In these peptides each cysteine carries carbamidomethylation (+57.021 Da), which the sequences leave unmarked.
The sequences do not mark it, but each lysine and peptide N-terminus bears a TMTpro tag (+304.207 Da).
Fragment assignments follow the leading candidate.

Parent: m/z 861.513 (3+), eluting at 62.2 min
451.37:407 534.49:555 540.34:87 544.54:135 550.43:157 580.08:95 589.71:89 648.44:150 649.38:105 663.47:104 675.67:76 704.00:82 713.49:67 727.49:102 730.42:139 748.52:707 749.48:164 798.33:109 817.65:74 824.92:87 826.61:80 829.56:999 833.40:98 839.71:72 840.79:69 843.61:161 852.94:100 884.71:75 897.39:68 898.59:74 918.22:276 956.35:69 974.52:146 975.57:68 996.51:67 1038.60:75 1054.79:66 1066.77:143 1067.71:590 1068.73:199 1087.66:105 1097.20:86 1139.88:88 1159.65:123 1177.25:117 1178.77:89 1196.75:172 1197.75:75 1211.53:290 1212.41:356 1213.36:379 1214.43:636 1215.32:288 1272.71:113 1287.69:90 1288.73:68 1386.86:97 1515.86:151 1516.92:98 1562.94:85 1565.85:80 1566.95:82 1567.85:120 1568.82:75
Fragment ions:
y1 +K: 451.37
y4 +PSK: 1067.71
y5 +E: 1196.75
y6^2 +V: 648.44
y11^2: 918.22
y14^2 +SSV: 1054.79
b7: 974.52
b8 +I: 1087.66
b8^2: 544.54
b10 +AE: 1287.69
b11 +V: 1386.86
b12 +E: 1515.86
b15^2 +PSK: 1066.77
y5-18: 1178.77
b5-18: 730.42
y4^2 or a3: 534.49
b9^2 or y10^3: 580.08
b5 or y8^2: 748.52
b7 isotope: 975.57
y4 isotope: 1068.73
y5 isotope: 1197.75
b10 isotope: 1288.73
b12 isotope: 1516.92
Possible sequences:
#1 GLSSVPEIAEVEPSKK [0.99]
Modified residues: only the fixed ones
Calculated monoisotopic mass: 2581.5149 Da
Matched intensity: 43%
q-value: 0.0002
From protein: Microtubule-associated protein 2 (MAP2, P11137)
Position in protein: 1018-1033
Species: Homo sapiens
Precursor neutral mass: 2581.517 Da

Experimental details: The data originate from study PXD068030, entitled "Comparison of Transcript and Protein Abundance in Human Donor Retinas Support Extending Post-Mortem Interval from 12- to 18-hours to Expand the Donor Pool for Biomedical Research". Organism: Homo sapiens. Sample conditions: material: retina (macular punch inferior to fovea); mixed in multiplex: post-mortem interval 12 h and 18 h, 7 donors; fraction: high pH fraction 29% acetonitrile. Proteins were digested with trypsin. The instrument in this experiment was Orbitrap Eclipse; ions were fragmented by CID. Low-resolution MS/MS; allow 0.5 m/z on fragment masses.